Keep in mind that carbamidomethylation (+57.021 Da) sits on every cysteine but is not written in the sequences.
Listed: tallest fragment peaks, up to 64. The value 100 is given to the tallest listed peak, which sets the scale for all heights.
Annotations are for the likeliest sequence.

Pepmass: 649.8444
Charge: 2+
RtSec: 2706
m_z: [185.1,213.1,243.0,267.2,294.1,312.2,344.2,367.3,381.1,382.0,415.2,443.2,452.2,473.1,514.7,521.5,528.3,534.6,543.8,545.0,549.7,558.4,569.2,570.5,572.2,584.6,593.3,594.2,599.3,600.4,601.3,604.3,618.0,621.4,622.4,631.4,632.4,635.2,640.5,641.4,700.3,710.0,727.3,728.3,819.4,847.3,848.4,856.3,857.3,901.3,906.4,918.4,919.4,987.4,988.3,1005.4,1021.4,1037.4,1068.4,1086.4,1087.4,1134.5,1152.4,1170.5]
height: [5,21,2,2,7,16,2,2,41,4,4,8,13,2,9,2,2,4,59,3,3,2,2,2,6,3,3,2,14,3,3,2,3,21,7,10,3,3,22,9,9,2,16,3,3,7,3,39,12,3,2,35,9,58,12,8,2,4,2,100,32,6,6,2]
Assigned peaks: {"y(3) +SFK": 381.1, "y(4) +A": 452.2, "y(5) +F": 599.3, "y(6) +Q": 727.3, "y(7) +E": 856.3, "y(8) +M": 987.4, "y(9) +V": 1086.4, "y(9) 2+": 543.8, "y(10) 2+ +V": 593.3, "b(2) +LV": 213.1, "b(3) +V": 312.2, "b(4) +M": 443.2, "b(5) +E": 572.2, "b(6) +Q": 700.3, "b(7) +F": 847.3, "b(8) +A": 918.4, "b(9) +S": 1005.4, "b(10) +F": 1152.4, "y(9)-H2O": 1068.4, "b(8)-NH3": 901.3, "b(10)-H2O": 1134.5, "a(2)": 185.1, "a(4)": 415.2, "a(7)": 819.4, "y(3) iso1": 382.0, "y(5) iso1": 600.4, "y(6) iso1": 728.3, "b(7) iso1": 848.4, "y(7) iso1": 857.3, "b(8) iso1": 919.4, "y(8) iso1": 988.3, "y(9) iso1": 1087.4}
Rank 1: LVVMEQFASFK
Estimated confidence: 0.99
Modified residues: none
Precursor error: +0.2 ppm
Backbone bonds with an ion: 10 of 10
Observed mass: 1297.674 Da
Order not fixed by the main ion series: none

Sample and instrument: The sample: run type: standard; material: synthetic tryptic peptide pool. Spectra were recorded on Orbitrap Fusion ETD using CID fragmentation. MS2 resolution: low (0.5 m/z tolerance). Origin: chemical peptide synthesis.